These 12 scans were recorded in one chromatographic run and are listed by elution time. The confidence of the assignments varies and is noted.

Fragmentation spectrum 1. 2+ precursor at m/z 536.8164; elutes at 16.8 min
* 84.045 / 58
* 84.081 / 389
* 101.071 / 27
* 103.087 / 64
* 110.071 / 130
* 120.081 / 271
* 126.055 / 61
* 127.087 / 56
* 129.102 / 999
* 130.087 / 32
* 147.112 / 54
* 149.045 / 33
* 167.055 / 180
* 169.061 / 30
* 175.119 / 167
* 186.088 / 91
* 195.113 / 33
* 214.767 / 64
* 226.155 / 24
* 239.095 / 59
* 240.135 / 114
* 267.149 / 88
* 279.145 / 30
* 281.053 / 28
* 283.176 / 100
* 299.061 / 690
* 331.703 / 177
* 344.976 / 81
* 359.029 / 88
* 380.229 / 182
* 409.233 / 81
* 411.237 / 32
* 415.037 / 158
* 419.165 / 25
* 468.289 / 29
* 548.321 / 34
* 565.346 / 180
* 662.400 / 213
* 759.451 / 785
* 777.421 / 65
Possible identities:
1. GQKPPPPPVR (confidence 90%)
Protein match: protein-tyrosine-phosphatase (DPMN_179761, A0A9D4EEL6) | Measured neutral mass: 1071.618 Da
Peaks accounted for: 84.045 [imm. Q-NH3], 84.081 [imm. K-NH3], 101.071 [imm. Q], 169.061 [b2-NH3], 175.119 [y1], 186.088 [b2], 283.176 [y5(2+)], 331.703 [y6(2+)], 380.229 [y7(2+)], 411.237 [b4], 468.289 [y4], 548.321 [y5-NH3], 565.346 [y5], 662.400 [y6], 759.451 [y7]

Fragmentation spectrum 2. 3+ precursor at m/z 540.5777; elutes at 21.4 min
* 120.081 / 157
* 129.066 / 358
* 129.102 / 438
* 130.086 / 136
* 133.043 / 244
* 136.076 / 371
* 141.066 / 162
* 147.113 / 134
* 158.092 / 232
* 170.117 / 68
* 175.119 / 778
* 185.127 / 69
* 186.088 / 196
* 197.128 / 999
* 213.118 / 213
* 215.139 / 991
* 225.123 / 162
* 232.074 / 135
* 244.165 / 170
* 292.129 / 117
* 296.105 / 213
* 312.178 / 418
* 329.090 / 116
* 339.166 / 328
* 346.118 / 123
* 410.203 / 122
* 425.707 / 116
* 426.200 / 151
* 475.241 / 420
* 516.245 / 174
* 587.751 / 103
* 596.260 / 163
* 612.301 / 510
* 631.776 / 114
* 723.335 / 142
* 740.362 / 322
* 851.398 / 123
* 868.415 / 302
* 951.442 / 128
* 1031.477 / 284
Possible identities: no reliable match
Measured neutral mass: 1618.711 Da

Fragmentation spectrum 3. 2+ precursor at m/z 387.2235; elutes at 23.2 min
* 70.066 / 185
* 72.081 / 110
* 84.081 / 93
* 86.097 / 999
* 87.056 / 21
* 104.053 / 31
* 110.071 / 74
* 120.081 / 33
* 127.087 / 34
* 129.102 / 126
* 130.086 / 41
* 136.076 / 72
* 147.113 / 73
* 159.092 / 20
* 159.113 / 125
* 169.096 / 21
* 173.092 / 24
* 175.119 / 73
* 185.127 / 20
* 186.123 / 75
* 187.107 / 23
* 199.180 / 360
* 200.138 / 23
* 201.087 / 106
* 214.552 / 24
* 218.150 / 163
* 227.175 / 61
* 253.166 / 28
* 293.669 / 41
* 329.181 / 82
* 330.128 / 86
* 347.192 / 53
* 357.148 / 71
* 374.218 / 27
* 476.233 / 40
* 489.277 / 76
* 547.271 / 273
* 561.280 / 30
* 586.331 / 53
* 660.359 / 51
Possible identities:
1. LLAEEAK (confidence 98%)
Protein match: K Homology domain-containing protein (DPMN_083149, A0A9D4BAU4) | Measured neutral mass: 772.432 Da
Peaks accounted for: 84.081 [imm. K-NH3], 86.097 [imm. L/I], 129.102 [y1-H2O], 130.086 [y1-NH3], 147.113 [y1], 173.092 [internal AE-CO], 185.127 [internal LA], 199.180 [a2], 200.138 [y2-H2O], 201.087 [internal AE], 218.150 [y2], 227.175 [b2], 329.181 [y3-H2O], 330.128 [internal AEE], 347.192 [y3], 476.233 [y4], 547.271 [y5], 660.359 [y6]

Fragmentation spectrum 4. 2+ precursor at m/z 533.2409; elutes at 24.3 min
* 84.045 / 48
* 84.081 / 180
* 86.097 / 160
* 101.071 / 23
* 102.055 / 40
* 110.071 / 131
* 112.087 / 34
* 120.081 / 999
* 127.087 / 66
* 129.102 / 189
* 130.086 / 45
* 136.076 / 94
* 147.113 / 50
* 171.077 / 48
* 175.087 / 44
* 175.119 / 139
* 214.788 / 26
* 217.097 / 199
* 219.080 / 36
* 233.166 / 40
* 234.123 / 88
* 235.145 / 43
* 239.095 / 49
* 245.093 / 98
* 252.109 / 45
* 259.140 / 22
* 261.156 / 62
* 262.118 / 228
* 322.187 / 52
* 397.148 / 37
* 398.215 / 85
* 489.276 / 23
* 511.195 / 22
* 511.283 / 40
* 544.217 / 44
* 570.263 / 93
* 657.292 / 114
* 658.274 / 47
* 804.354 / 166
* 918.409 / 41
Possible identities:
1. FNFSGDHNK (confidence 95%)
Protein match: Galectin (DPMN_087445, A0A9D4KU84) | Measured neutral mass: 1064.467 Da
Peaks accounted for: 84.081 [imm. K-NH3], 110.071 [imm. H], 120.081 [imm. F], 129.102 [y1-H2O], 130.086 [y1-NH3], 147.113 [y1], 234.123 [a2], 245.093 [b2-NH3], 252.109 [internal HN], 261.156 [y2], 262.118 [b2], 397.148 [internal SGDH], 398.215 [y3], 570.263 [y5], 657.292 [y6], 918.409 [y8]

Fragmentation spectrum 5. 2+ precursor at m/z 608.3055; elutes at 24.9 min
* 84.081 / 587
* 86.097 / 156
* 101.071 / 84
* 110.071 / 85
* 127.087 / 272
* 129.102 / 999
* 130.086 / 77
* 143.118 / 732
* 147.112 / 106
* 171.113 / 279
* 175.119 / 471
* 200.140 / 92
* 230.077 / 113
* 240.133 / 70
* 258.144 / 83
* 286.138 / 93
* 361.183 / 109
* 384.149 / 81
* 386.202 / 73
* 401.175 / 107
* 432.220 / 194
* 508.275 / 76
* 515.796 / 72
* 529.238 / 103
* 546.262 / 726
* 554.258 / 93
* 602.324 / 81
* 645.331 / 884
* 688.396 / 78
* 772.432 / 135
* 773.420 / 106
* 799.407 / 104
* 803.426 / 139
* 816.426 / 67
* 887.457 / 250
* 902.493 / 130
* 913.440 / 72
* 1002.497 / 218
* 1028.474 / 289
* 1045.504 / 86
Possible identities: none found
Measured neutral mass: 1214.596 Da

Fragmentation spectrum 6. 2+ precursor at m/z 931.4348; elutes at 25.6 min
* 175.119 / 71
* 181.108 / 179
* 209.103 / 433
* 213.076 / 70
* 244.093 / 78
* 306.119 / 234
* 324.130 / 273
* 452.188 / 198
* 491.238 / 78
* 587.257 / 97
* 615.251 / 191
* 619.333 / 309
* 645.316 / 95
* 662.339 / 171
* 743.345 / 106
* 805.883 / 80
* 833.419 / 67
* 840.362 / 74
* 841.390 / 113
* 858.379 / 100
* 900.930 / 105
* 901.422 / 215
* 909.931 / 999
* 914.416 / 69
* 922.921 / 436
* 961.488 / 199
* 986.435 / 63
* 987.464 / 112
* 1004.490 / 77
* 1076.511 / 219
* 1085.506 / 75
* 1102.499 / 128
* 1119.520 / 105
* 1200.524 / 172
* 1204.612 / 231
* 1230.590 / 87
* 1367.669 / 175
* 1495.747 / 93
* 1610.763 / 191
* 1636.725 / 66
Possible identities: not identified
Measured neutral mass: 1860.855 Da

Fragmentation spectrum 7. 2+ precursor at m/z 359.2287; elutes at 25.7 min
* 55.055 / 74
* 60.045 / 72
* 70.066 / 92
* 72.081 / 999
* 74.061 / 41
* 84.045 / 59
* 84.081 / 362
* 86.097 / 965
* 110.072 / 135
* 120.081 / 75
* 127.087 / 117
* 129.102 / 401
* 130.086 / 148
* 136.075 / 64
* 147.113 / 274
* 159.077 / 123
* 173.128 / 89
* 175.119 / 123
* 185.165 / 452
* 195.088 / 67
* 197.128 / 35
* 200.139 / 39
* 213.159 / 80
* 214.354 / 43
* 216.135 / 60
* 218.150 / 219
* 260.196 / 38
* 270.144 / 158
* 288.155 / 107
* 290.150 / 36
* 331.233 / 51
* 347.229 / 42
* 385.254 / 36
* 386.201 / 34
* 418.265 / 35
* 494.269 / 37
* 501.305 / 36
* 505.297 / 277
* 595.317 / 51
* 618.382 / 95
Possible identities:
1. VLSSIAK (confidence 95%)
Protein match: Ras GTPase-activating-like protein IQGAP1 (DPMN_106592, A0A9D4K591) | Measured neutral mass: 716.443 Da
Peaks accounted for: 60.045 [imm. S], 72.081 [imm. V], 84.081 [imm. K-NH3], 86.097 [imm. L/I], 129.102 [y1-H2O], 130.086 [y1-NH3], 147.113 [y1], 185.165 [a2], 200.139 [y2-H2O], 213.159 [b2], 218.150 [y2], 270.144 [internal LSS-H2O], 288.155 [internal LSS], 331.233 [y3], 418.265 [y4], 505.297 [y5], 618.382 [y6]

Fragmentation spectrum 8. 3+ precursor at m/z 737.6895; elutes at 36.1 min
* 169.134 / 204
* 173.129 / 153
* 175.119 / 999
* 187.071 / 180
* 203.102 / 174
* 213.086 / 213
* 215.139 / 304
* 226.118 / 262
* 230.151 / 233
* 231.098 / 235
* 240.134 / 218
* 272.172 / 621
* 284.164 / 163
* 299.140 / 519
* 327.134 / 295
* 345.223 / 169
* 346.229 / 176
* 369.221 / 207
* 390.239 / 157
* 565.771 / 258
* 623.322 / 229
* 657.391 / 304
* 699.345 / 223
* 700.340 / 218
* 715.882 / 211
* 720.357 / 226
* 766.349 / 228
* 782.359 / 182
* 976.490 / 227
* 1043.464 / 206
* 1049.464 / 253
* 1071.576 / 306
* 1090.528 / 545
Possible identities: none found
Measured neutral mass: 2210.047 Da

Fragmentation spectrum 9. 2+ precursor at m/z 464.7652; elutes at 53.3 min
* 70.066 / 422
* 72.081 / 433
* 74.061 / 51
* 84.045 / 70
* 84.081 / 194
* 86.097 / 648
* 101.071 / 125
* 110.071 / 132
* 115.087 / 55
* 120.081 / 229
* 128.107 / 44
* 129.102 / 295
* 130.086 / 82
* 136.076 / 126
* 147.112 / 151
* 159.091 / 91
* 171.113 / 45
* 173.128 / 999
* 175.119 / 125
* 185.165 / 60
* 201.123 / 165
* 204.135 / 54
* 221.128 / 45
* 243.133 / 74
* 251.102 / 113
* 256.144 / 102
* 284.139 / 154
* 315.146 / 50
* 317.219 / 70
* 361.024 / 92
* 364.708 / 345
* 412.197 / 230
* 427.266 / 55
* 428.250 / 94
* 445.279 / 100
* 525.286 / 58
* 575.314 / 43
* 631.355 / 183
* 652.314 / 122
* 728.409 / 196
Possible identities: not identified
Measured neutral mass: 927.516 Da

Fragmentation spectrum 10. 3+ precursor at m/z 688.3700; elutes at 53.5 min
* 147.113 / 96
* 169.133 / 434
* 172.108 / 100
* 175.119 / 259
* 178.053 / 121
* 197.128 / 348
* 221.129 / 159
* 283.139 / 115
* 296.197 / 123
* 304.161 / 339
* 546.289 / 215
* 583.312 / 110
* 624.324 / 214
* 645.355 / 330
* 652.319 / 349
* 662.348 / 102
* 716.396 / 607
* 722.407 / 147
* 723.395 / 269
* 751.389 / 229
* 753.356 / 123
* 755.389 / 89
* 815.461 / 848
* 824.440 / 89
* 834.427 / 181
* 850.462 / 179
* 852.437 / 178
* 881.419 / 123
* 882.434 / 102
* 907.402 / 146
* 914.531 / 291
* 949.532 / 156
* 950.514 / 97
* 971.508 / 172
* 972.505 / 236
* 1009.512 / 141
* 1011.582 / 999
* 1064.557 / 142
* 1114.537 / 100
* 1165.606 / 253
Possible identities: no confident match
Measured neutral mass: 2062.088 Da

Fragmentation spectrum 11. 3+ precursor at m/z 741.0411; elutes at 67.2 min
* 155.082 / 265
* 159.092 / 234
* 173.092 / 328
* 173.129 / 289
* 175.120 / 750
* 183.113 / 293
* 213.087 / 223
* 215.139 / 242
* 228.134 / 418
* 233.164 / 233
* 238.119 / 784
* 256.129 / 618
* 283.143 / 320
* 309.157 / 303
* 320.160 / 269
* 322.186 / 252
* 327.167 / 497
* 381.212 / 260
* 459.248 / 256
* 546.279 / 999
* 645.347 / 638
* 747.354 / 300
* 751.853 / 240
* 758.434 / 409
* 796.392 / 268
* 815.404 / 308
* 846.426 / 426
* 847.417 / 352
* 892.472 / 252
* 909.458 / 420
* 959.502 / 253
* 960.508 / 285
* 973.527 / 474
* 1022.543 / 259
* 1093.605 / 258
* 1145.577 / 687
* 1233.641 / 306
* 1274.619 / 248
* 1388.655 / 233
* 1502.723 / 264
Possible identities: no peptide assigned
Measured neutral mass: 2220.101 Da

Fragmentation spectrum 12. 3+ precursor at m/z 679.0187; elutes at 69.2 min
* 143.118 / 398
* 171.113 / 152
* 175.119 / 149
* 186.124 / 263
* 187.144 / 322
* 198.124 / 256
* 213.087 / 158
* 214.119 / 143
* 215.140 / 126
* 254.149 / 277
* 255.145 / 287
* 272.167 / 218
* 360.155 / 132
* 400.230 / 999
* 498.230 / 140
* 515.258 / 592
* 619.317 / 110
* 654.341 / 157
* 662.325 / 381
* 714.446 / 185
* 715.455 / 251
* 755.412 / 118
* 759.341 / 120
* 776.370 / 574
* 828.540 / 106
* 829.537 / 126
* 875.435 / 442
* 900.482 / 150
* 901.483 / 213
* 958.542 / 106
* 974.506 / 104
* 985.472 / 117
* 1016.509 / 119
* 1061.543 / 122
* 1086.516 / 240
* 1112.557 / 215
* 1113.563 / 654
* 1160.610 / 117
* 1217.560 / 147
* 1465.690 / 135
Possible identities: unknown
Measured neutral mass: 2034.034 Da

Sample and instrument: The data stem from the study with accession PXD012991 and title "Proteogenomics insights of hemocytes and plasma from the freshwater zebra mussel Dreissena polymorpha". Sample from Dreissena polymorpha. Proteogenomic study of zebra mussel hemolymph combining RNA-seq-derived protein databases with shotgun proteomics to discover immune proteins in hemocytes and plasma. Four hemolymph-derived protein samples were analysed. Cleaved with trypsin. Acquired on Q Exactive.